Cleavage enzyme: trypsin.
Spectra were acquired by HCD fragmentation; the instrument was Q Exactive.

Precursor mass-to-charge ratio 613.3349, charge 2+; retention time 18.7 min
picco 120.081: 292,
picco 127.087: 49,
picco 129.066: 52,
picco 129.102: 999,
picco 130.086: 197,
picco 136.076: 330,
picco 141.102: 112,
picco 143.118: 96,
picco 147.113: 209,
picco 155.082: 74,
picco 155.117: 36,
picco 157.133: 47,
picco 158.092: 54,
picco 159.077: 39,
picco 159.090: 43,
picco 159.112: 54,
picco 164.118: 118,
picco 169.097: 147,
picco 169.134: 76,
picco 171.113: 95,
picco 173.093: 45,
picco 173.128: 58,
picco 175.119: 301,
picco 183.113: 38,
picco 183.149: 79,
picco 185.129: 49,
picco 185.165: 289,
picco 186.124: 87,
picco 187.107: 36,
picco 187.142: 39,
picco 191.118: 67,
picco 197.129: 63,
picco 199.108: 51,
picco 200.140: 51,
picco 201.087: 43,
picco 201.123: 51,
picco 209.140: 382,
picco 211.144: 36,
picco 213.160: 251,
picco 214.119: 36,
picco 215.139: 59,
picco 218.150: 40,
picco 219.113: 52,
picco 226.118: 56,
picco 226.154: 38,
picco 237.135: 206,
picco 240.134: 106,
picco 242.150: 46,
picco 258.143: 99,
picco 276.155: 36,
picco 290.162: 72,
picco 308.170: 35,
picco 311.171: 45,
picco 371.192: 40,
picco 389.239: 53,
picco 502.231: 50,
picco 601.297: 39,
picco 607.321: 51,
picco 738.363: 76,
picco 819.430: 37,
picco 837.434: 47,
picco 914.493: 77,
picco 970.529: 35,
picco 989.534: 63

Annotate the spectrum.
147.113 (y1), 276.155 (y2), 389.239 (y3), 819.430 (y7), 989.534 (y9), 237.135 (b2), 308.170 (b3), 607.321 (b6), 738.363 (b7), 837.434 (b8), 129.102 (y1-H2O), 130.086 (y1-NH3), 258.143 (y2-H2O), 290.162 (b3-H2O), 209.140 (a2), 242.150 (internal AVA), 371.192 (internal AVAE)

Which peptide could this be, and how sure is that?
HVAVAEMVIEK
Conf.: firm, 99%
Other candidates: nothing close

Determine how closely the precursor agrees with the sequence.
By calculation the m/z is 613.3341, which means an error of +1.3 ppm.

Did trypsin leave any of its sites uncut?
No missed sites.